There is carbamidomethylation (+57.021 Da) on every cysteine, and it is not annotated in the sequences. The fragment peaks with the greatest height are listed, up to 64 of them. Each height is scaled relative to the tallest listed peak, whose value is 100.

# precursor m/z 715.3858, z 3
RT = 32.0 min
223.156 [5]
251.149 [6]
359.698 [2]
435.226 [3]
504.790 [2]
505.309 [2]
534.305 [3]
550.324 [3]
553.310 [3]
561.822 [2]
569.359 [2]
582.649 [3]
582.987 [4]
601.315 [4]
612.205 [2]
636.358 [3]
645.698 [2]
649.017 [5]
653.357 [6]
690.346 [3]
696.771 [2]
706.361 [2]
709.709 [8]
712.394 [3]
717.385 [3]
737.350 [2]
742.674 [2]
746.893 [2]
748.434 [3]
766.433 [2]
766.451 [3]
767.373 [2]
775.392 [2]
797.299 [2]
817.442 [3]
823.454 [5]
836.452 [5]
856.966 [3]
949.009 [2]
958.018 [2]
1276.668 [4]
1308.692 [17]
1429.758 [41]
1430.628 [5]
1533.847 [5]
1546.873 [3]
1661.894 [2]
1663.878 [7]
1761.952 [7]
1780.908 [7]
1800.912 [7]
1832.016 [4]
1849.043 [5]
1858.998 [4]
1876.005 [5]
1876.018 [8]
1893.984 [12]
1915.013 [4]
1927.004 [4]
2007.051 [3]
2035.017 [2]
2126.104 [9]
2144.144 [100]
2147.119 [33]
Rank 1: HIISTTIGGKNGEPKQTISY
ID confidence: confident, 99%
Matched intensity: 27%; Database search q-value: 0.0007; Observed mass: 2143.136 Da; Termini: one end was not made by the enzyme; Stretches of unproven order: S4-T6, G9-K10, G12-E13, P14-K15, T17-I18, S19-Y20
What each peak is:
223.156,a2
251.149,b2
504.790,b10++
534.305,b5-H2O
553.310,b11-NH3++
561.822,b11++
653.357,b6
709.709,parent-NH3+++
748.434,b7-H2O
766.451,b7
823.454,b8
836.452,y7
1308.692,b13
1533.847,b15
1661.894,b16
1780.908,y17
1858.998,b18-NH3
1876.005,y18-H2O
1876.018,b18
1893.984,y18
2007.051,y19

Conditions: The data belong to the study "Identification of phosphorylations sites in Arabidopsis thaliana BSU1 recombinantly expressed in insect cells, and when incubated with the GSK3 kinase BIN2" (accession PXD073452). Sample species: Arabidopsis thaliana. Digestion enzyme: chymotrypsin.